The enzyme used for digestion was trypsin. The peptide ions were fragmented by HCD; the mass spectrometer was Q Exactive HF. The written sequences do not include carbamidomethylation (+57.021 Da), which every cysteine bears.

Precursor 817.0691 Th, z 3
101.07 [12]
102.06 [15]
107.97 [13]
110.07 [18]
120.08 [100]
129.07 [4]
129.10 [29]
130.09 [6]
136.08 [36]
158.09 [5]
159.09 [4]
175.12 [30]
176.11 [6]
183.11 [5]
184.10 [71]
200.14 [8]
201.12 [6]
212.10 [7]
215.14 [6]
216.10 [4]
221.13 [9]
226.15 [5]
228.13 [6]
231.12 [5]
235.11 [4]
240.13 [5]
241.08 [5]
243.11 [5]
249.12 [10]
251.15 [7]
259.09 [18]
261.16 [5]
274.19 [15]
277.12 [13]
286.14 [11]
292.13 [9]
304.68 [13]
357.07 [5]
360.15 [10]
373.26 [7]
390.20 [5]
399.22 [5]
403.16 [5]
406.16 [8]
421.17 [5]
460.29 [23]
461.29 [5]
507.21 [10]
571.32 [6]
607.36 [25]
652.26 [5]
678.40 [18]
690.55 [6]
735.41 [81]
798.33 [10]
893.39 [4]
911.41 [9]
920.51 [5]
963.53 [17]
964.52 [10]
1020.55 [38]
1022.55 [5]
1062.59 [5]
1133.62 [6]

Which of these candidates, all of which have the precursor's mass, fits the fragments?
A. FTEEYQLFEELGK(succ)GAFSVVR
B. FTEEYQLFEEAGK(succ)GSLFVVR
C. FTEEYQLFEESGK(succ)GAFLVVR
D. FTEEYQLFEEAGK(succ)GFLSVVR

Choice A, FTEEYQLFEELGK(succ)GAFSVVR.

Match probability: 99%
Peak annotations: 120.08: imm. F, 735.41: y7, 1020.55: y9, 136.08: imm. Y, 175.12: y1, 607.36: y5, 460.29: y4, 678.40: y6, 259.09: int(EE), 963.53: y8, 102.06: imm. E, 274.19: y2, 277.12: int(FE), 101.07: imm. Q, 286.14: int(GK(succ)), 507.21: b4, 249.12: b2, 798.33: b6, 221.13: a2, 911.41: b7, 292.13: int(YQ), 406.16: int(FEE), 373.26: y3, 1133.62: y10, 261.16: int(LF), 231.12: b2-H2O, 241.08: int(EE-H2O), 421.17: int(EYQ), 158.09: y1-NH3, 403.16: int(EYQ-H2O), 652.26: b5-H2O, 390.20: int(LFE), 399.22: int(LGK(succ)), 235.11: int(FS), 129.07: int(GA)